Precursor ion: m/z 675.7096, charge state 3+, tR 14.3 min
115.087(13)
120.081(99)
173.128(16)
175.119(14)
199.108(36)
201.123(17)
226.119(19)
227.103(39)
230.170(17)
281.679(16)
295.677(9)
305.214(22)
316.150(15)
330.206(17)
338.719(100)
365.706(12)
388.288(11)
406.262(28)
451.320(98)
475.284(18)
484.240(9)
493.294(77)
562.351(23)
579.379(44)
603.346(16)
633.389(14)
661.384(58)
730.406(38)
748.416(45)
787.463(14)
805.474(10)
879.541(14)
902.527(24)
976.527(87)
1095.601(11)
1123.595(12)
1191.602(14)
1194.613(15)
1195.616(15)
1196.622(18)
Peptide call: [TMTpro]-TSPASLDFPEPQK[TMTpro] - almost certain, 99%
Modified residues: a TMTpro tag on the N-terminus and a TMTpro tag on K13 | Elemental formula: C79[13C]14H147N17[15N]4O28 | Precursor error: -0.3 ppm | Backbone bonds with an ion: 10 of 12 | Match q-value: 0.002 | Organism: Mus musculus | Neutral mass: 2024.107 Da | Order taken from the database: P3-A4, L6-D7
What each peak is: 451.320 (y1) | 579.379 (y2) | 338.719 (y3++) | 805.474 (y4) | 902.527 (y5) | 406.262 (b1) | 493.294 (b2) | 661.384 (b4) | 748.416 (b5) | 976.527 (b7) | 1123.595 (b8) | 281.679 (y2-NH3++) | 330.206 (y3-NH3++) | 787.463 (y4-H2O) | 475.284 (b2-H2O) | 730.406 (b5-H2O) | 562.351 (a3) | 633.389 (a4) | 1095.601 (a8) | 173.128 (int SL-CO) | 199.108 (int PE-CO) | 201.123 (int SL) | 226.119 (int PQ) | 227.103 (int PE) | 316.150 (int SLD) | 484.240 (int PASLD) | 120.081 (Imm-F) | 305.214 (whole tag)

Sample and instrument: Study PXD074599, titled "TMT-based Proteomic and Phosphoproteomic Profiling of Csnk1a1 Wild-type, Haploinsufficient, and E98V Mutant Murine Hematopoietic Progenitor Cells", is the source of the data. Organism: Mus musculus. Peptides were generated by digestion with trypsin. Acquisition details: instrument Orbitrap Exploris 480, fragmentation HCD.